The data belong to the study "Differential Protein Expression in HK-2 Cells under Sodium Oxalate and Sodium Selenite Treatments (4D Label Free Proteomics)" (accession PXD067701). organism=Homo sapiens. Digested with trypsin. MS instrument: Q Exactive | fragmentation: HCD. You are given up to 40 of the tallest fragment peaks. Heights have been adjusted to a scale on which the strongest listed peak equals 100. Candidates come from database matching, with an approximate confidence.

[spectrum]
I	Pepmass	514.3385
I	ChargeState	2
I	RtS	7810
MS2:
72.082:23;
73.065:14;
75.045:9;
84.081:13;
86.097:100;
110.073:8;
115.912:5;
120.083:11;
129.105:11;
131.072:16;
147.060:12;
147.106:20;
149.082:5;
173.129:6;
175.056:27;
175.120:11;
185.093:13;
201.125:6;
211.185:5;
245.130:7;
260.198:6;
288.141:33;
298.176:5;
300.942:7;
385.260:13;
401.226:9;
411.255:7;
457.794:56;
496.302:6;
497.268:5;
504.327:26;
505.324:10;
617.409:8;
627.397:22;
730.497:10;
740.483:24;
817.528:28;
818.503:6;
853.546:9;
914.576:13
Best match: IPSLLPFLK
ID confidence: medium, 80%
Also possible: LPSLIPFIK (very low, 15%)
These differ only by I and L, which have the same mass.
Measured neutral mass: 1026.662 Da
Peak labels for the leading candidate:
mz,ion
84.08,immonium K-NH3
86.10,immonium L/I
120.08,immonium F
129.11,y1-H2O
173.13,int. SL-CO
185.09,int. PS
201.13,int. SL
245.13,int. PF
260.20,y2
298.18,b3
411.26,b4
457.79,y8²⁺
504.33,y4
505.32,precursor-H2O²⁺
617.41,y5
730.50,y6
817.53,y7
914.58,y8